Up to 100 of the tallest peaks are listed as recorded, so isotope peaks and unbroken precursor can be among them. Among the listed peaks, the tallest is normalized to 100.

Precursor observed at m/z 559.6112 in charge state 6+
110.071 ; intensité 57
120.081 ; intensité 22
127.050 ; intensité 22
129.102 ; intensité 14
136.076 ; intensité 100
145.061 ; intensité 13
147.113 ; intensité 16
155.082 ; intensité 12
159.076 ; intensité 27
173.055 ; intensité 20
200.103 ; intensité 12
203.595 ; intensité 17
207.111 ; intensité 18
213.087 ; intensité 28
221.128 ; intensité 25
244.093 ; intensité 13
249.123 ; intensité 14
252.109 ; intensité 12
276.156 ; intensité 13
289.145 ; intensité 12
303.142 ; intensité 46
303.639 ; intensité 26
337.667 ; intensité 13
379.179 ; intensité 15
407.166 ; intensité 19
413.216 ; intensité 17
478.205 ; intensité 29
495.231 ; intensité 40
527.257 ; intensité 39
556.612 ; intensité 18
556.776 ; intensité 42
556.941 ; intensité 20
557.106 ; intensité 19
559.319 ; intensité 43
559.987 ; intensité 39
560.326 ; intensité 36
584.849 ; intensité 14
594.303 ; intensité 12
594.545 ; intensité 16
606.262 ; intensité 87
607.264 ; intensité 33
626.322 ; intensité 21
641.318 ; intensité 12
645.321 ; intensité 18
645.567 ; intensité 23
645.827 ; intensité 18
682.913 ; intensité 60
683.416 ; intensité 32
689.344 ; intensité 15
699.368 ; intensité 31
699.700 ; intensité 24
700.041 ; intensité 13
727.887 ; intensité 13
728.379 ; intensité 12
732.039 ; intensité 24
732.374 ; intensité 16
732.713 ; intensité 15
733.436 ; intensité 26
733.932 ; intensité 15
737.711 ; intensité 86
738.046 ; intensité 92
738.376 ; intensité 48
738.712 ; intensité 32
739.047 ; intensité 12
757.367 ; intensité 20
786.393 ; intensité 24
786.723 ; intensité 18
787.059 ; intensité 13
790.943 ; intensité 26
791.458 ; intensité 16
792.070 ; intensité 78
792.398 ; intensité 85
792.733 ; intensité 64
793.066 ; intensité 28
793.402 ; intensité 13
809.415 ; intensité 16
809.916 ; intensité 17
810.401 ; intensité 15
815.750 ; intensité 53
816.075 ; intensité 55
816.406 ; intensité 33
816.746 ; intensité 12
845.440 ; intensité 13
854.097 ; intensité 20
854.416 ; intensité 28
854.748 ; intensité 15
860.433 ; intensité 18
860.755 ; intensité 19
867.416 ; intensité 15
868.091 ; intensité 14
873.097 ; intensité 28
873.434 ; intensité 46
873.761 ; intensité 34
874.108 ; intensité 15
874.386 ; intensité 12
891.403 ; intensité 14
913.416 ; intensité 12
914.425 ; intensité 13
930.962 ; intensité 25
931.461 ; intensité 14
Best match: QASHAQLGDAYDQEIRELRATLEMVNHEK - 99%
Calculated mass: 3351.6266 Da
Precursor error: -0.9 ppm
Matched intensity: 59%
Cleavages seen: 14 of 28
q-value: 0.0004
Precursor neutral mass: 3351.624 Da
Fragment ions: immonium H = 110.071, y1-H2O = 129.102, immonium Y = 136.076, internal GD-CO = 145.061, y1 = 147.113, internal AS = 159.076, internal GD = 173.055, b2 = 200.103, b4-H2O^2 = 203.595, y3^2 = 207.111, internal DQ = 244.093, internal NH = 252.109, y2 = 276.156, b6-H2O^2 = 303.142, b6-NH3^2 = 303.639, b4-NH3 = 407.166, y3 = 413.216, b5-NH3 = 478.205, b5 = 495.231, y4 = 527.257, prec-H2O^6 = 556.612, prec-NH3^6 = 556.776, prec-NH3^6+i = 556.941, prec-NH3^6+2i = 557.106, b6-NH3 = 606.262, b6-NH3+i = 607.264, y5 = 626.322, y17^3 = 699.368, y17^3+i = 699.700, y17^3+2i = 700.041, y18^3 = 737.711, y18^3+i = 738.046, y18^3+2i = 738.376, y18^3+3i = 738.712, y6 = 757.367, y19^3 = 792.070, y19^3+i = 792.398, y19^3+2i = 792.733, y19^3+3i = 793.066, y20^3 = 815.750, y21^3 = 854.097, y22^3 = 873.097, y22^3+i = 873.434, y22^3+2i = 873.761, b9-NH3 = 891.403

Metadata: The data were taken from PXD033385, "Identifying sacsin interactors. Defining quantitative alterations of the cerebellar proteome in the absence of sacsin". Species listed for the study: Homo sapiens and Mus musculus. Sample details: strain: C57BL/6; material: cerebellum; genotype: wild type; extract: whole tissue lysate (8 M urea); method: Orbitrap Exploris 480. Proteins were cut into peptides with trypsin. The technique used to fragment the peptides was HCD.